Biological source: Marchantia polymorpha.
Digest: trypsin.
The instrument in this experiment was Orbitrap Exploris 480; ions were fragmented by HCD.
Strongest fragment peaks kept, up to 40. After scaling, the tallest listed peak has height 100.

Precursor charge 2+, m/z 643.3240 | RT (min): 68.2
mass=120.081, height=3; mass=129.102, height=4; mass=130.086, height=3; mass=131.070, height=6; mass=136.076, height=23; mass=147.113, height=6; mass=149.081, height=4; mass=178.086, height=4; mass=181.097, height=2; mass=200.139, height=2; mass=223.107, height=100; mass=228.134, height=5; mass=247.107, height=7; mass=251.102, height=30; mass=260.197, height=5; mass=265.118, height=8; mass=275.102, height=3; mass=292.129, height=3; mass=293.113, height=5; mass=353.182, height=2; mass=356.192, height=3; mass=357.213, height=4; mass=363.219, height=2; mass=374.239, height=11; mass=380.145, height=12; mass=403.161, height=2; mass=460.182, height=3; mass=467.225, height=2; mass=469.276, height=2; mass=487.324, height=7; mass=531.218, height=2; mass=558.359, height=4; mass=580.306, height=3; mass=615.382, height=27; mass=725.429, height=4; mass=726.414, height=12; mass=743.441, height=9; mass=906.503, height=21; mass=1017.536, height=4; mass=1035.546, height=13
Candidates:
1. SYEYQGALNLK, 99%
Theoretical neutral mass: 1284.6350 Da
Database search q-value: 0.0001
Stretches of unproven order: S1-Y2
Identified fragments:
y1: 147.113
y2: 260.197
y3: 374.239
y4: 487.324
y5: 558.359
y6: 615.382
y7: 743.441
y8: 906.503
y9: 1035.546
b2: 251.102
b3: 380.145
y1-H2O: 129.102
y1-NH3: 130.086
y3-NH3: 357.213
y7-NH3: 726.414
y9-H2O: 1017.536
a2: 223.107
internal-LN-CO: 200.139
internal-LN: 228.134
internal-YE-CO: 265.118
internal-YE-H2O: 275.102
internal-YQ: 292.129
internal-YE: 293.113
internal-GALN: 356.192
Y immonium: 136.076